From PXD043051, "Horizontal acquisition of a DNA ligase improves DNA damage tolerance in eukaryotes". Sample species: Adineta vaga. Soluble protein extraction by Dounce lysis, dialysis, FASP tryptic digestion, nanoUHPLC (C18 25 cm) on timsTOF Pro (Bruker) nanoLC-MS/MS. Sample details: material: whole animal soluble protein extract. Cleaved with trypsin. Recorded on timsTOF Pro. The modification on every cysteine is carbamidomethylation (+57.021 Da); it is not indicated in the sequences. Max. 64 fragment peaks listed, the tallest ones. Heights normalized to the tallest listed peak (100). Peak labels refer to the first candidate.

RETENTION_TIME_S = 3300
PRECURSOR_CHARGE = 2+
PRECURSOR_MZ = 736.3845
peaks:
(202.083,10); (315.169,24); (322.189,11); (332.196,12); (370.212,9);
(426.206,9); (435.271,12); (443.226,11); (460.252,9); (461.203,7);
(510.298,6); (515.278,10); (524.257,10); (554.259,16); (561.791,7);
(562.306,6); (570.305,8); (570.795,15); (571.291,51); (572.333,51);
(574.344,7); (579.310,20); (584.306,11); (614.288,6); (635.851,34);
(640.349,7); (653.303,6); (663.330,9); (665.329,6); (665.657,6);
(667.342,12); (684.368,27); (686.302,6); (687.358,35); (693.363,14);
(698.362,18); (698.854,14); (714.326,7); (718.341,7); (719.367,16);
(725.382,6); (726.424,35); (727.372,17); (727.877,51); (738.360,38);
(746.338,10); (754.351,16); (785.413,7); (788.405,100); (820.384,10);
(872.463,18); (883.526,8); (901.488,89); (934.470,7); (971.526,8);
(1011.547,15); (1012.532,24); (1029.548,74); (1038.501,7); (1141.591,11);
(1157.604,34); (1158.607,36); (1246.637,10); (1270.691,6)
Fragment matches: y2 (322.19); y3 (435.27); y4 (572.33); y5 (687.36); y6 (788.41); y7 (901.49); y8 (1029.55); y8++ (515.28); y9 (1157.60); y9++ (579.31); y10 (1270.69); y10++ (635.85); b2 (202.08); b3 (315.17); b4 (443.23); b5 (571.29); b6 (684.37); b7 (785.41); y8-H2O (1011.55); y8-NH3 (1012.53); y9-H2O++ (570.31); y9-NH3++ (570.80); b4-NH3 (426.21); b5-NH3 (554.26); b6-NH3 (667.34); precursor-H2O++ (727.37); precursor-NH3++ (727.88); internal-LQQ (370.21); y9 M+1 (1158.61)
Ranked matches:
1. SNLQQITDHIFR (prob. 99%)
Theoretical neutral mass: 1470.7579 Da; Precursor error: -2.4 ppm; Intensity explained: 68%; Bonds covered: 9 of 11; Order not shown by the fragments: S1-N2, F11-R12